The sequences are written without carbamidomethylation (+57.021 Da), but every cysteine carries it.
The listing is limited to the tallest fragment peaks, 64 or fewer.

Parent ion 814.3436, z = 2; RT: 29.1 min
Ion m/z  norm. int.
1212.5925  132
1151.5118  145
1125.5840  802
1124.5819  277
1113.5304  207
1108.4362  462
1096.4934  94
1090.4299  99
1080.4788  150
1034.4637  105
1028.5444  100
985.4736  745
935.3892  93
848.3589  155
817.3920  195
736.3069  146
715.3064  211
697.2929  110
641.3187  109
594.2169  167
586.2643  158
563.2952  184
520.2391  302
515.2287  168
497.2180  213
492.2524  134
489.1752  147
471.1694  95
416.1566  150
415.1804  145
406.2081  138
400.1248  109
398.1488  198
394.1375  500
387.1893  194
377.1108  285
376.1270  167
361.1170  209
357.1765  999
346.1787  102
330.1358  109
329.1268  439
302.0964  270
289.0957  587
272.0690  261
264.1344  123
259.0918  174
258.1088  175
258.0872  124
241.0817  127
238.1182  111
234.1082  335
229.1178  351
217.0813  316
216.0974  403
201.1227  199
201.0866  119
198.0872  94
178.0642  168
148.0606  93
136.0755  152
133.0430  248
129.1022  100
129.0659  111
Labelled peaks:
234.1082 → y2
394.1375 → y3
594.2169 → y5
1108.4362 → y10
229.1178 → b2
357.1765 → b3
520.2391 → b4
848.3589 → b7
935.3892 → b8
1034.4637 → b9
216.0974 → y2-18
217.0813 → y2-17
376.1270 → y3-18
377.1108 → y3-17
1090.4299 → y10-18
201.1227 → a2
329.1268 → internal PCA
361.1170 → internal AEC
387.1893 → internal SVAE
416.1566 → internal PCAS
489.1752 → internal AECQ
515.2287 → internal PCASV
586.2643 → internal PCASVA
133.0430 → C(cam) immonium
136.0755 → Y immonium
Interpretation: VEQYPCASVAECQS
Conf.: 99%
Close rivals: n/a
Mods: only the fixed ones
Chemical formula: C66H102N18O26S2
Calculated monoisotopic mass: 1626.6654 Da
Explained intensity: 48%
Bonds covered: 8 of 13
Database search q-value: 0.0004
Observed mass: 1626.673 Da

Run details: For digestion, trypsin was used. Tandem mass spectra were obtained by HCD.